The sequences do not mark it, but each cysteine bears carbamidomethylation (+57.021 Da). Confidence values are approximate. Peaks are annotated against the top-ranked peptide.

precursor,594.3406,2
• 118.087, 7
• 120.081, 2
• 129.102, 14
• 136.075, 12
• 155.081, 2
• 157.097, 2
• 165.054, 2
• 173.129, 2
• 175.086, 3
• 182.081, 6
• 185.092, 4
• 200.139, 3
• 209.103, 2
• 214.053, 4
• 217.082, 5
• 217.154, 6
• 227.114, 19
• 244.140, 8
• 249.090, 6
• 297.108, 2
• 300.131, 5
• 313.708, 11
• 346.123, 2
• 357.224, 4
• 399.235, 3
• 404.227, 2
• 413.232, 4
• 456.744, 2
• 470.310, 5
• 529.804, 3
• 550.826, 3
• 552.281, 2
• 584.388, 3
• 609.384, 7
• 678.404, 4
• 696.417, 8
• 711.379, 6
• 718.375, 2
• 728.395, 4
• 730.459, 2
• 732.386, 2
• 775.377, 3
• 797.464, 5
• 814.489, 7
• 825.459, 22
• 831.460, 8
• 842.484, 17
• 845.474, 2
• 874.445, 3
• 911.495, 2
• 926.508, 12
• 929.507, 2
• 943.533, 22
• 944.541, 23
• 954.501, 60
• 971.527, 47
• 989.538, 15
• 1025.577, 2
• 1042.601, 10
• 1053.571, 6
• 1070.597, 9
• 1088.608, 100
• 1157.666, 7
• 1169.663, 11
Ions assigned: 118.087 [y1], 217.154 [y2], 718.375 [y6], 831.460 [y7], 944.541 [y8], 550.826 [y9^2], 244.140 [b2], 357.224 [b3], 470.310 [b4], 313.708 [b5^2], 842.484 [b7], 971.527 [b8], 1070.597 [b9], 227.114 [b2-17], 609.384 [b5-17], 696.417 [b6-17], 825.459 [b7-17], 413.232 [b7-17^2], 954.501 [b8-17], 1053.571 [b9-17], 814.489 [a7], 943.533 [a8], 1042.601 [a9], 217.082 [internal-SE], 346.123 [internal-SEE]
Hits: {"SRIIRSEEVV": 0.99}
Modified residues: none | Molecular formula: C50H90N16O17 | Calculated monoisotopic mass: 1186.6670 Da | Mass error: -0.3 ppm | Share of listed intensity explained: 54% | Cleavages seen: 8 of 9 | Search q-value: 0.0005 | Source protein: Large ribosomal subunit protein uL4 (rpl-4, O02056) | Position in protein: 290-299 | Peptide ends: one end was not made by the enzyme

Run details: Organism: Caenorhabditis elegans. Sample details: strain: syp-4::ha(ie29); gfp::cosa-1(meIs8); genotype: HA-tagged SYP-4, GFP-tagged COSA-1; material: meiotic nuclei from germline; time: young adult (48 hours after L1); medium: peptone-enriched nematode growth medium with E. coli OP50; treatment: bait: anti-HA antibody (SYP-4::HA); extract: anti-HA immunoprecipitation, in-gel digestion. The proteins were cleaved with chymotrypsin.